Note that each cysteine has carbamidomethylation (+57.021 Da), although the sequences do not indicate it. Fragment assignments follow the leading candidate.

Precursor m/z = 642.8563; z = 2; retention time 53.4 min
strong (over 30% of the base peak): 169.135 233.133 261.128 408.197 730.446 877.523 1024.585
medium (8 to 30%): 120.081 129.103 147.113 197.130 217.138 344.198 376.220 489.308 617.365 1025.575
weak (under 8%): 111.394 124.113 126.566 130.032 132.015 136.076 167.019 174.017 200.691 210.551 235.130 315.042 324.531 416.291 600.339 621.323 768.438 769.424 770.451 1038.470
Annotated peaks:
* 147.113 = y1
* 376.220 = y3
* 489.308 = y4
* 617.365 = y5
* 730.446 = y6
* 877.523 = y7
* 1024.585 = y8
* 261.128 = b2
* 408.197 = b3
* 129.103 = y1-H2O
* 600.339 = y5-NH3
* 197.130 = b2-CH4SO
* 344.198 = b3-CH4SO
* 233.133 = a2
* 120.081 = immonium F
Peptide call: M(ox)LFFLQLTQK
Match confidence: secure, 99%
Other possibilities: none close
Calculated mass: 1283.6948 Da
Precursor error: +2.5 ppm
Species: Homo sapiens
Observed mass: 1283.698 Da
Stretches of unproven order: M1-L2, T8-Q9

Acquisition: The biological material was derived from Homo sapiens. Digestion protease: trypsin. The method of fragmentation was HCD.